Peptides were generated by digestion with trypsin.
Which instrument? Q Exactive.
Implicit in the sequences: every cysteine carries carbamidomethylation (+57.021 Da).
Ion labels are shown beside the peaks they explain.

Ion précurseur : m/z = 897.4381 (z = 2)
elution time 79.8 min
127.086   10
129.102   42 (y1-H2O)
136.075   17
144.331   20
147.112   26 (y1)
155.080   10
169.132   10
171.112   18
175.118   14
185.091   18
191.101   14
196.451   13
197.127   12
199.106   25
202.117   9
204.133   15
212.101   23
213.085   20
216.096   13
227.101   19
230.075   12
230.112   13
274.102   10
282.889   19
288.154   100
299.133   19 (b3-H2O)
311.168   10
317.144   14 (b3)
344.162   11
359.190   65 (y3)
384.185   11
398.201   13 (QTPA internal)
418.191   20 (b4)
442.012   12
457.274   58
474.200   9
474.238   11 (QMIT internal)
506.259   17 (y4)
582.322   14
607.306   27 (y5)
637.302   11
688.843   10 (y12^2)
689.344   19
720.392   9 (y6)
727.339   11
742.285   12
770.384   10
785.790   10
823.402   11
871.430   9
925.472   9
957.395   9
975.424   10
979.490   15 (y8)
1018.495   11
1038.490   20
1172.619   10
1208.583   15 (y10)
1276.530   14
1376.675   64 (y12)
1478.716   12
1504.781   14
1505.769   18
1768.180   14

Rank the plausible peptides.
TSQTPATQQMITFPDK
Estimated confidence: 85%
Runners-up: TQSTPATQQMITFPDK [10%]
The order of two neighbouring residues is in doubt.
Looks chimeric with: GAKPEVPVM[Oxidation]PQGTPVPTA, 2+, precursor 896.47. Ions: y2 191.101, y3 288.154, b6 582.322, b9 925.472, b15 1504.781